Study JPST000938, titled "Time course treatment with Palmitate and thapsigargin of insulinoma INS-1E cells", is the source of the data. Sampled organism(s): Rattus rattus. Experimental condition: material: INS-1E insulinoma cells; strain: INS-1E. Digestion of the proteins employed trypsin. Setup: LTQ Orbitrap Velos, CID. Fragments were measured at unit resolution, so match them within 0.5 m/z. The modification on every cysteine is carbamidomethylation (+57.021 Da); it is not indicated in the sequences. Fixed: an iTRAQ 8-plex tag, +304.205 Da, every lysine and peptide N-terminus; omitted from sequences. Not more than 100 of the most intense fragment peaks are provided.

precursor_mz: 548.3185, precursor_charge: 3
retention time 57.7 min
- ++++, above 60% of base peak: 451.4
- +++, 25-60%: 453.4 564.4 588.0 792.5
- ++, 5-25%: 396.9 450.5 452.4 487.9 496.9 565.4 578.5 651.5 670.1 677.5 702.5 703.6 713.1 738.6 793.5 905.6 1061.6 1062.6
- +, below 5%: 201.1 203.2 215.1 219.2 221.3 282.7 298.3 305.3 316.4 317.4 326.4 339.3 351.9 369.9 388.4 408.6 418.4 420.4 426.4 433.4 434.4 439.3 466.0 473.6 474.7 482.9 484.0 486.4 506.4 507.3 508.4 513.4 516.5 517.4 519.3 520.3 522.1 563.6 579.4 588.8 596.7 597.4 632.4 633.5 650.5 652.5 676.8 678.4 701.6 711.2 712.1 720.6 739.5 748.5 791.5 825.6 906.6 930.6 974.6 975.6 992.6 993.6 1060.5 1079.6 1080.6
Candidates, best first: {"DSAVDLSSLK": 0.99}
Modified residues: only the fixed ones
Elemental formula: C57[13C]14H123N17[15N]2O24
Precursor mass error: -3.8 ppm
Explained intensity: 77%
Bond coverage: 8 of 9
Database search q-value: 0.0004
Protein match: Protein bassoon (Bsn, O88778)
Position in protein: 2004-2013
Neutral mass: 1641.934 Da
Marked peaks: 451.4 [y1], 588.0 [b9-H2O²⁺], 453.4 [b6²⁺], 792.5 [b5], 564.4 [y2], 496.9 [b7²⁺], 651.5 [y3], 1061.6 [b8-H2O], 487.9 [b7-H2O²⁺], 452.4 [y1+i], 738.6 [y4], 578.5 [b3], 677.5 [b4], 905.6 [b6], 793.5 [b5+i], 396.9 [b5²⁺], 1062.6 [b8-H2O+i], 565.4 [y2+i], 652.5 [y3+i], 420.4 [b1], 974.6 [b7-H2O], 739.5 [y4+i], 992.6 [b7], 1079.6 [b8], 633.5 [y3-H2O], 434.4 [y1-NH3], 906.6 [b6+i], 369.9 [y4²⁺], 579.4 [b3+i], 720.6 [y4-H2O], 678.4 [b4+i], 1080.6 [b8+i], 975.6 [b7-H2O+i], 993.6 [b7+i]